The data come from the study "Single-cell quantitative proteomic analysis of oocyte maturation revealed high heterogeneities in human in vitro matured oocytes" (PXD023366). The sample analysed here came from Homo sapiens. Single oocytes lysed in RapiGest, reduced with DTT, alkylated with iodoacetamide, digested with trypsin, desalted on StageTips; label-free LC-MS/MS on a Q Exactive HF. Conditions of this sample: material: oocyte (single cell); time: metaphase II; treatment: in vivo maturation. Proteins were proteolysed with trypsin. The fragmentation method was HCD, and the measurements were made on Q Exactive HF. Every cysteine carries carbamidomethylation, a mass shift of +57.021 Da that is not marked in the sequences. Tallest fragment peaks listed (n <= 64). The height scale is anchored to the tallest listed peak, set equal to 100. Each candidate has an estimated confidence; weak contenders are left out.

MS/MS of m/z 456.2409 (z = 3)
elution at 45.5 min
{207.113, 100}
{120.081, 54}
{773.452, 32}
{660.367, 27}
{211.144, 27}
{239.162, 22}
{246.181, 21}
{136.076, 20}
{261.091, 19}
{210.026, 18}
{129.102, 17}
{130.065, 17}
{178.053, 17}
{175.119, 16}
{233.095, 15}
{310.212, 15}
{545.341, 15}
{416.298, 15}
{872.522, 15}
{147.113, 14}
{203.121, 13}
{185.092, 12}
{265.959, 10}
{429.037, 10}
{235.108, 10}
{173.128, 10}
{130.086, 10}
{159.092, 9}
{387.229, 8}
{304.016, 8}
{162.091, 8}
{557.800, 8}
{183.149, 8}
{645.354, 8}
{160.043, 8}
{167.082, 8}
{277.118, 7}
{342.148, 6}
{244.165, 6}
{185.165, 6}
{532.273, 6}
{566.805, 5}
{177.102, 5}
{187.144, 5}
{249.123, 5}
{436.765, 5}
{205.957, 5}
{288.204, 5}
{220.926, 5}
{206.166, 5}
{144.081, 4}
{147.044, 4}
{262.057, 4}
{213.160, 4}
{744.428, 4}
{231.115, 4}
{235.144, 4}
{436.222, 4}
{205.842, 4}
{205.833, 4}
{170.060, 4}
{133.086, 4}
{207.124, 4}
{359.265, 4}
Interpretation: SFEMVLDEIRK
Probability correct: 0.99
Monoisotopic mass: 1365.6962 Da | Explained intensity: 53% | Bond coverage: 7 of 10 | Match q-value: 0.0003 | Source protein: Proline and serine-rich protein 1 (PROSER1, Q86XN7) | Residues the ladder does not order: S1-F2, E3-M4, I9-R10
Labelled peaks: 120.081 -> F immonium | 129.102 -> y1-H2O | 130.086 -> y1-NH3 | 147.113 -> y1 | 185.165 -> VL-CO internal | 203.121 -> MV-CO internal | 207.113 -> a2 | 213.160 -> VL internal | 231.115 -> MV internal | 233.095 -> EM-CO internal | 235.108 -> b2 | 249.123 -> FE-CO internal | 261.091 -> EM internal | 277.118 -> FE internal | 387.229 -> y6++ | 416.298 -> y3 | 436.765 -> y7++ | 545.341 -> y4 | 557.800 -> y9-H2O++ | 566.805 -> y9++ | 660.367 -> y5 | 773.452 -> y6 | 872.522 -> y7